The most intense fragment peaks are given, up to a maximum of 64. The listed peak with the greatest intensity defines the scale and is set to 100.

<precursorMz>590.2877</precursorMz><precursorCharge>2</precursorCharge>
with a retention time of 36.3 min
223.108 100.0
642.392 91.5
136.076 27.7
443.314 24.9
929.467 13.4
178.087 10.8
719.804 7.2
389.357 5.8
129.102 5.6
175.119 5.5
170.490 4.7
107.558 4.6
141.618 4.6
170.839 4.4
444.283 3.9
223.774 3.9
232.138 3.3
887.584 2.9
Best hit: SYGDDPTLVGR
Confidence: 90%
Modified residues: none | Mass error: +3.5 ppm | Matched intensity: 74% | Cleavages seen: 4 of 10 | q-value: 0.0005 | Protein match: Glycoside hydrolase family 3 N-terminal domain-containing protein (HMPREF9195_02021, A0AA87NL36) | Measured neutral mass: 1178.561 Da
Interpreted peaks: immonium Y (136.076) | y1 (175.119) | a2 (223.108) | y2 (232.138) | y6 (642.392) | y9 (929.467)

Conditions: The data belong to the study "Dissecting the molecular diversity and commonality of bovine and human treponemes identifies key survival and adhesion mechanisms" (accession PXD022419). Sample conditions: material: cell pellet. The enzyme used for digestion was trypsin. Instrument of acquisition: Q Exactive.